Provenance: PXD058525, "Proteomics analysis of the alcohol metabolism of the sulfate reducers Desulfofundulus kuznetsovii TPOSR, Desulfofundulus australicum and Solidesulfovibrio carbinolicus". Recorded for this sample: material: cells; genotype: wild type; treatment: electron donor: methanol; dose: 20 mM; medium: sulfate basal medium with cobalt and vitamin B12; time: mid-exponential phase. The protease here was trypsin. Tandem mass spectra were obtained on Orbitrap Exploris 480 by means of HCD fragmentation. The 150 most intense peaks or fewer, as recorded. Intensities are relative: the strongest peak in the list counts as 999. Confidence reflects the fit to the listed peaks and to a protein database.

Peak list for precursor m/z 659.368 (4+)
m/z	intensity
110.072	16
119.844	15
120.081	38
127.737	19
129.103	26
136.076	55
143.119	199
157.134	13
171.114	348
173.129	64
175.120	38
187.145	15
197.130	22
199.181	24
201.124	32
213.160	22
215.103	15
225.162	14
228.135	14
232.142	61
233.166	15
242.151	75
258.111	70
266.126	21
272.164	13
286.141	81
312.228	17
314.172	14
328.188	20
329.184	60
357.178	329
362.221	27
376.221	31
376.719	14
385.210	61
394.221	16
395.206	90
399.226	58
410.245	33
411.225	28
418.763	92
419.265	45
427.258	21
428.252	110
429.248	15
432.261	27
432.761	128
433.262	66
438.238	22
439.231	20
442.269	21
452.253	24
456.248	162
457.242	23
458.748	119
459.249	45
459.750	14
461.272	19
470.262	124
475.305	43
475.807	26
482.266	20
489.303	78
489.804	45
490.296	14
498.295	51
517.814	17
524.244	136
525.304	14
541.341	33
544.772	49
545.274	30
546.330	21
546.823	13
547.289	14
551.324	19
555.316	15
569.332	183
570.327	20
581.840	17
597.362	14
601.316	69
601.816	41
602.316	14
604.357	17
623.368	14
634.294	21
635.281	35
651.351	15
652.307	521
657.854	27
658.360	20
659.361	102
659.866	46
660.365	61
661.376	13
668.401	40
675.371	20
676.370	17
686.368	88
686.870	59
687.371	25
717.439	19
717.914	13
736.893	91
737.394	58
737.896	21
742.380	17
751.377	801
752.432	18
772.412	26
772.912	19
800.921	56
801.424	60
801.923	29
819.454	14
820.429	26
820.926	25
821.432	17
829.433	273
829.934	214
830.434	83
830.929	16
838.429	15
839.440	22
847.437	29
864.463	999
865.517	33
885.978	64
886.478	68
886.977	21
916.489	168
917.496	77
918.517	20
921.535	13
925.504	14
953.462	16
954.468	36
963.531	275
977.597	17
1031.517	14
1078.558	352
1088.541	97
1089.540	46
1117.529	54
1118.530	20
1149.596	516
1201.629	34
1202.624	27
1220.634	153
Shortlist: {"AGHKPLFLLGGATGLIGDPSGKDKER": 0.99}
Elemental formula: C117H192N34O35; Calculated monoisotopic mass: 2633.4289 Da; Backbone bonds with an ion: 17 of 25; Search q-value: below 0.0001; Protein: Tyrosine--tRNA ligase (tyrS, A0A4P6HU74); Residues: 61-86; Observed mass: 2633.443 Da; Residues whose order the peaks leave open: A1-H3, P5-L6, G14-L15, P19-K22, K24-E25
Fragment matches: immonium H at 110.072, immonium F at 120.081, y1 at 175.120, b3 at 266.126, b7(2+) at 376.221, b7(2+)+i at 376.719, b4 at 394.221, y3 at 432.261, b8(2+) at 432.761, b8(2+)+i at 433.262, y8(2+) at 458.748, y8(2+)+i at 459.249, y8(2+)+2i at 459.750, b9(2+) at 489.303, b9(2+)+i at 489.804, b10(2+) at 517.814, y10(2+) at 544.772, y10(2+)+i at 545.274, b11(2+) at 546.330, y4 at 547.289, b12(2+) at 581.840, y11(2+) at 601.316, y11(2+)+i at 601.816, y11(2+)+2i at 602.316, b6 at 604.357, b13-H2O(2+) at 623.368, y13(2+) at 686.368, y13(2+)+i at 686.870, y13(2+)+2i at 687.371, y14(2+) at 736.893, y14(2+)+i at 737.394, y14(2+)+2i at 737.896, y15(2+) at 772.412, y15(2+)+i at 772.912, y16(2+) at 800.921, y16(2+)+i at 801.424, y16(2+)+2i at 801.923, y17-H2O(2+) at 820.429, y17-H2O(2+)+i at 820.926, y17-H2O(2+)+2i at 821.432, y17(2+) at 829.433, y17(2+)+i at 829.934, y17(2+)+2i at 830.434, y17(2+)+3i at 830.929, y18(2+) at 885.978, y18(2+)+i at 886.478, y18(2+)+2i at 886.977, y8 at 916.489, y8+i at 917.496, b9 at 977.597, y9 at 1031.517, y10 at 1088.541, y10+i at 1089.540, y11 at 1201.629, y11+i at 1202.624